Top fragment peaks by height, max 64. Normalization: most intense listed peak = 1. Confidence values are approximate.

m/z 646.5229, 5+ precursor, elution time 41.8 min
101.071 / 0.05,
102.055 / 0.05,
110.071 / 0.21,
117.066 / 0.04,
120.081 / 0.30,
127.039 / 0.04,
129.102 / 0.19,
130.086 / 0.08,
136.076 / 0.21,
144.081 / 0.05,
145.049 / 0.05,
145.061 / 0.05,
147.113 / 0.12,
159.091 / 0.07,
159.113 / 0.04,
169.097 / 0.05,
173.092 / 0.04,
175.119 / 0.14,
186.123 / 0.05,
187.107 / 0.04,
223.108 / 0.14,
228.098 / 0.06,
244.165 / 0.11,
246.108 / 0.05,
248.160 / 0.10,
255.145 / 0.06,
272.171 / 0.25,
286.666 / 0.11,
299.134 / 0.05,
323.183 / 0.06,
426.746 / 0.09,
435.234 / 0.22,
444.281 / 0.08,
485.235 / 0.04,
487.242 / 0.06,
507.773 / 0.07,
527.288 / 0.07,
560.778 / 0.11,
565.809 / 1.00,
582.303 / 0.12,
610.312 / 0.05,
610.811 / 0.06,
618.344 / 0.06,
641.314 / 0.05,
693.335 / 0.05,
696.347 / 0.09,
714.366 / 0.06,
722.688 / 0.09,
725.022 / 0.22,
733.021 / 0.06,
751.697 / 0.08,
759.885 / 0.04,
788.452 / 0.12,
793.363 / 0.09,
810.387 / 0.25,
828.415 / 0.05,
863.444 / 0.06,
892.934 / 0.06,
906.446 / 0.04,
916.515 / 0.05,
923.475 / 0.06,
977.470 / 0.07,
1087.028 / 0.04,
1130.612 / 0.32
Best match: SYWK[Carbamidomethyl]ALGISPFHEHAEVVFTANDSGPRR (medium, 65%); [Carbamidomethyl]-SYWKALGISPFHEHAEVVFTANDSGPRR (very low, 25%)
The site of the modification is ambiguous.
Organism: Homo sapiens
Measured neutral mass: 3227.578 Da
Ions assigned, assuming the first:
102.055,immonium E
110.071,immonium H
120.081,immonium F
136.076,immonium Y
159.091,immonium W
175.119,y1
223.108,a2
286.666,y5 2+
487.242,y9 2+
560.778,y10 2+
610.312,y11 2+
610.811,y11 2+ M+1
641.314,y17 3+
693.335,b5
722.688,y19 3+
751.697,y20 3+
759.885,y14 2+
828.415,y15 2+
863.444,b7
892.934,y16 2+

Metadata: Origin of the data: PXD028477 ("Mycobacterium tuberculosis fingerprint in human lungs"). The study covers Homo sapiens and Mycobacterium tuberculosis H37Rv. Proof-of-concept study testing whether pulmonary tuberculosis can be diagnosed from exhaled breath condensate (EBC) by detecting Mycobacterium tuberculosis lipids, lipoarabinomannan and proteins. Label-free proteomics compared individual EBCs from smear-positive adult TB patients and culture- or smear-positive children with healthy adults, healthy children and adults with bacterial pneumonia, and followed some children during anti-TB treatment. The sample: material: exhaled breath condensate; extract: total protein, trypsin digest. Proteins were proteolysed with trypsin. The instrument in this experiment was Q Exactive HF-X.